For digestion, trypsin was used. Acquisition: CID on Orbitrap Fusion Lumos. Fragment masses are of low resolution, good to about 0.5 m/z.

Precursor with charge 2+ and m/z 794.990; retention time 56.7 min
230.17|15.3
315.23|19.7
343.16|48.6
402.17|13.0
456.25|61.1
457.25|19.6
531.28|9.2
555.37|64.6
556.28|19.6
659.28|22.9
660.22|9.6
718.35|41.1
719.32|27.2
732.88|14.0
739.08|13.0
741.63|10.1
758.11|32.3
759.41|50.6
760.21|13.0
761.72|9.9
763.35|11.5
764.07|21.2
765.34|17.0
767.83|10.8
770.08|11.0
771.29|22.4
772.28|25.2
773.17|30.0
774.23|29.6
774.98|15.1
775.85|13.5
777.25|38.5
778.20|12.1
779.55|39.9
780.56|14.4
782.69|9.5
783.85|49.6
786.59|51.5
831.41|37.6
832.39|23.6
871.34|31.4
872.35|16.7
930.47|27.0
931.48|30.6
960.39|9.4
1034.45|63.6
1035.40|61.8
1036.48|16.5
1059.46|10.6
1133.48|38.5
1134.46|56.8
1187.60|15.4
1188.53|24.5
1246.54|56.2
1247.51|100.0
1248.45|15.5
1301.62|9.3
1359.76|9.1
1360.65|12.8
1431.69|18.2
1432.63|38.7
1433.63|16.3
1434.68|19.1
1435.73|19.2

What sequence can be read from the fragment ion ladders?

Precursor (2+) at m/z 794.990: neutral mass 1587.965 Da.

From the C-terminus, the y series, with water plus one proton (19.018) as its origin:
y 402.17: +383.15 = unidentified residues
y 531.28: +129.11 = E
y 659.28: +128.00 = Q
y 758.11: +98.83 = V
y 871.34: +113.23 = L/I
y 1034.45: +163.11 = Y
y 1133.48: +99.03 = V
y 1246.54: +113.06 = L/I
Mass difference, last y ion to MH+: 342.43 = L/I with the terminal +229.16

The b series is read from the N-terminus and starts from a proton (1.007):
b1 343.16: +342.15 = L/I with the terminal +229.16
b2 456.25: +113.09 = L/I
b3 555.37: +99.12 = V
b4 718.35: +162.98 = Y
b5 831.41: +113.06 = L/I
b6 930.47: +99.06 = V
b8 1187.60: +257.13 = a gap that could be A + W, or C(+57.02) + P, or E + Q, or R + T
Subtract the last b ion from the whole peptide (MH+, less water): 383.36 = unidentified residues

Together the steps give [TMT6plex]-LLVYLVQE<gap 383.15>, with each open stretch written as its mass. Any L could be I.

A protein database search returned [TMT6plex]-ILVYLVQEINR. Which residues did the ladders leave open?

383.15 = INR (calculated 383.228)
Whole peptide: calculated 1587.955 Da, measured 1587.965.

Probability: 99%
Ion assignments:
- 402.17: y3
- 531.28: y4
- 659.28: y5
- 758.11: y6
- 871.34: y7
- 1034.45: y8
- 1133.48: y9
- 1246.54: y10
- 343.16: b1
- 456.25: b2
- 555.37: b3
- 718.35: b4
- 831.41: b5
- 930.47: b6
- 1187.60: b8
- 315.23: a1
- 457.25: b2 M+1
- 556.28: b3 M+1
- 660.22: y5 M+1
- 832.39: b5 M+1
- 872.35: y7 M+1